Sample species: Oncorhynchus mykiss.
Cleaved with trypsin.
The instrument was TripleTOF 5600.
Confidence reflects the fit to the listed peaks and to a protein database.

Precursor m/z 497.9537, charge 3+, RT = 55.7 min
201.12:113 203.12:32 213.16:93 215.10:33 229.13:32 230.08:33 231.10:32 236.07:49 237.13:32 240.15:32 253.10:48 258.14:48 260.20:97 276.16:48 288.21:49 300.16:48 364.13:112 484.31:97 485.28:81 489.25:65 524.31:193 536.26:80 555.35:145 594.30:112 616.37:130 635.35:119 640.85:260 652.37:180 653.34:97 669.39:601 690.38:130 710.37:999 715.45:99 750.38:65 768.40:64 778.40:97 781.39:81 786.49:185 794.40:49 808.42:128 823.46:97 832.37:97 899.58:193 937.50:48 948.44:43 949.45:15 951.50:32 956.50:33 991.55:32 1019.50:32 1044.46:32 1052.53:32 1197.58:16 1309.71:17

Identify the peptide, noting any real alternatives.
1. KELIANLGETYLK	0.99

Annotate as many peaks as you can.
260.20 [y2] | 524.31 [y4] | 653.34 [y5] | 710.37 [y6] | 823.46 [y7] | 937.50 [y8] | 258.14 [b2] | 484.31 [b4] | 555.35 [b5] | 669.39 [b6] | 652.37 [b6-NH3] | 231.10 [int ET]

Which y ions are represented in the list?
y2, y4, y5, y6, y7 and y8.

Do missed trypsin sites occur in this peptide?
1 in total, after K1.